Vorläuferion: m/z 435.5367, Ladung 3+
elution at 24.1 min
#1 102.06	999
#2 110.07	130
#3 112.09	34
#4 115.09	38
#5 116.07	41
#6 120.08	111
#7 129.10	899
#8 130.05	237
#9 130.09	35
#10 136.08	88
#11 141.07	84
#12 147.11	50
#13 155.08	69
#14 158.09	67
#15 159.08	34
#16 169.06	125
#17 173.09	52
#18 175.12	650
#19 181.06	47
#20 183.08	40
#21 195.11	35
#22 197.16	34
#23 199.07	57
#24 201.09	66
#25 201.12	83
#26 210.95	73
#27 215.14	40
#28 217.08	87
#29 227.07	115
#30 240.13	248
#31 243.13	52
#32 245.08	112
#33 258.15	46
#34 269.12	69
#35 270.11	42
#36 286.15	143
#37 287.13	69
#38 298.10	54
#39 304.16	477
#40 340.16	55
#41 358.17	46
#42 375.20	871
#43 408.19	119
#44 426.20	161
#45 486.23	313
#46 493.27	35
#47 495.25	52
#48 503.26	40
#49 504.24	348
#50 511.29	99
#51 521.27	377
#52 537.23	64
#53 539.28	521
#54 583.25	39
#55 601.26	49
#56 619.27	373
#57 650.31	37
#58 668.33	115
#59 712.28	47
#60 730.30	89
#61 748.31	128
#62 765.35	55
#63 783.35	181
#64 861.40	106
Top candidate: EGEKLEDEAER
Assignment confidence: secure, 99%
Chemical formula: C52H85N15O24; Theoretical neutral mass: 1303.5892 Da; Mass error: -0.7 ppm; Backbone bonds with an ion: 8 of 10; Organism: Drosophila melanogaster; Neutral mass: 1303.588 Da; Order not fixed by the main ion series: E1-E3
Fragment matches: 102.06: a(1), 375.20: y(3), 175.12: y(1), 539.28: b(5)-H2O, 304.16: y(2), 619.27: y(5), 504.24: y(4), 486.23: y(4)-H2O, 240.13: int(EK-H2O), 783.35: b(7)-H2O, 426.20: b(4)-H2O, 286.15: y(2)-H2O, 748.31: y(6), 169.06: b(2)-H2O, 668.33: b(6)-H2O, 227.07: int(ED-H2O), 245.08: int(ED), 861.40: y(7), 730.30: y(6)-H2O, 217.08: int(ED-CO), 287.13: y(2)-NH3, 158.09: y(1)-NH3, 201.09: int(EA), 298.10: b(3)-H2O, 495.25: y(8) 2+, 243.13: int(LE), 173.09: int(EA-CO), 601.26: y(5)-H2O, 358.17: y(3)-NH3, 258.15: int(EK), 183.08: int(EA-H2O), 215.14: int(LE-CO), 112.09: imm. R-NH3, 159.08: a(2)

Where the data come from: Sample species: Drosophila melanogaster. The enzyme used for digestion was trypsin. Acquisition details: instrument Q Exactive, fragmentation HCD.